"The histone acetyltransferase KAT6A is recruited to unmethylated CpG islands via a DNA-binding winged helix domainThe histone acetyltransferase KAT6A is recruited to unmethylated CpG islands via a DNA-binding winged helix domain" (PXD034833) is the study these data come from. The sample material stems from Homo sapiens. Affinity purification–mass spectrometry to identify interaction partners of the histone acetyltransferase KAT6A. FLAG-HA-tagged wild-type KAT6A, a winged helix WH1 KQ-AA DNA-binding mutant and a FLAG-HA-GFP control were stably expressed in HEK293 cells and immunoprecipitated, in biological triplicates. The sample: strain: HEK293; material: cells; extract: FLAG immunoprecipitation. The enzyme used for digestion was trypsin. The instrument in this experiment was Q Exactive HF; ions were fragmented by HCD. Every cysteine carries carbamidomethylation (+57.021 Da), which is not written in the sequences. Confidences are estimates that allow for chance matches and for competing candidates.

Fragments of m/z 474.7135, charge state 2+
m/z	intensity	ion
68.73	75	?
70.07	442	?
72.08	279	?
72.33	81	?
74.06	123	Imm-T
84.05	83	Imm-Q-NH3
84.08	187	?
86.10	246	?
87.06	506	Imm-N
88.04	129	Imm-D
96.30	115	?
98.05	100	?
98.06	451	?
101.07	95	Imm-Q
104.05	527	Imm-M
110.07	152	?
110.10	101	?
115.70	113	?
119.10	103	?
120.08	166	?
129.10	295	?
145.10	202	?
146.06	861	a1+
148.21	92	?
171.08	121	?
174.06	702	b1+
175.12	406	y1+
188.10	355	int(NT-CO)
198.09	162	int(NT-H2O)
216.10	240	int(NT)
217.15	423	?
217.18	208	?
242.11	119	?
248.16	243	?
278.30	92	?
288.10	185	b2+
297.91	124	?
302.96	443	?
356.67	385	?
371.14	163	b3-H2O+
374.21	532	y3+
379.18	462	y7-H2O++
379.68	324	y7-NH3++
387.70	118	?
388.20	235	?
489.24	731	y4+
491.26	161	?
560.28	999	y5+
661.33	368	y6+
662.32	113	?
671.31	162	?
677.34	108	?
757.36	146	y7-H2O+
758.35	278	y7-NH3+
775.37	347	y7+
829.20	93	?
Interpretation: [+42.0106]-MNTADQAR
Posterior probability: 0.99
Next best: none in contention
Chemical formula: C36H61N13O15S; Monoisotopic mass: 947.4131 Da; Intensity explained: 58%; Backbone bonds with an ion: 6 of 7; Protein: General transcription factor 3C polypeptide 4 (GTF3C4, Q9UKN8); Protein positions: 1-8; Taxon: Homo sapiens; Precursor neutral mass: 947.412 Da; Residues the ladder does not order: Q6-A7